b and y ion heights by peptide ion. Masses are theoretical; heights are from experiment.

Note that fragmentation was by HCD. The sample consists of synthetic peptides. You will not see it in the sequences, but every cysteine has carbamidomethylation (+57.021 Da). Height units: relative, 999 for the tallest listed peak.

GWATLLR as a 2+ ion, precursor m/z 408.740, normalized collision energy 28
175.119; 58 <y1>,
244.108; 387 <b2>,
287.190; 2 <y5(2+)>,
288.203; 41 <y2>,
315.145; 26 <b3>,
380.229; 7 <y6(2+)>,
401.287; 60 <y3>,
416.193; 4 <b4>,
502.335; 311 <y4>,
573.372; 999 <y5>

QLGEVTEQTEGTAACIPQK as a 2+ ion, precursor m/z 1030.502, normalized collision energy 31
147.113; 45 <y1>,
242.150; 105 <b2>,
275.171; 43 <y2>,
372.224; 999 <y3>,
428.214; 104 <b4>,
485.308; 98 <y4>,
645.339; 116 <y5>,
716.376; 98 <y6>,
757.373; 38 <b7>,
787.413; 83 <y7>,
888.461; 62 <y8>,
945.482; 165 <y9>,
986.479; 82 <b9>,
1074.525; 74 <y10>,
1175.573; 175 <y11>,
1303.631; 103 <y12>,
1432.674; 76 <y13>,
1533.721; 134 <y14>,
1632.790; 48 <y15>,
1818.854; 35 <y17>

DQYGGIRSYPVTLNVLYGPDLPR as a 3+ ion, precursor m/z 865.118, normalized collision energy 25
244.093; 98 <b2>,
272.172; 196 <y2>,
385.256; 81 <y3>,
465.756; 60 <y8(2+)>,
597.336; 387 <y5>,
618.804; 81 <b11(2+)>,
654.357; 990 <y6>,
725.870; 135 <b13(2+)>,
782.891; 551 <b14(2+)>,
817.420; 999 <y7>,
832.426; 913 <b15(2+)>,
888.968; 171 <b16(2+)>,
930.504; 684 <y8>,
970.499; 66 <b17(2+)>,
1029.573; 207 <y9>,
1040.480; 234 <b9>,
1143.616; 201 <y10>,
1175.631; 104 <y21(2+)>,
1236.601; 158 <b11>,
1450.733; 76 <b13>

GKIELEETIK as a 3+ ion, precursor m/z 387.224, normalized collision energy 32
147.113; 999 <y1>,
186.124; 414 <b2>,
260.197; 409 <y2>,
299.208; 175 <b3>,
361.245; 320 <y3>,
428.250; 458 <b4>,
490.287; 338 <y4>,
541.334; 166 <b5>,
619.330; 221 <y5>

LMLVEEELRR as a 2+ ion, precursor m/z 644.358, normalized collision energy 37
175.119; 968 <y1>,
245.132; 999 <b2>,
351.698; 107 <y5(2+)>,
358.216; 168 <b3>,
444.304; 101 <y3>,
465.754; 200 <y7(2+)>,
522.296; 436 <y8(2+)>,
587.816; 191 <y9(2+)>,
831.432; 211 <y6>,
930.500; 146 <y7>,
1043.584; 163 <y8>,
1113.597; 149 <b9>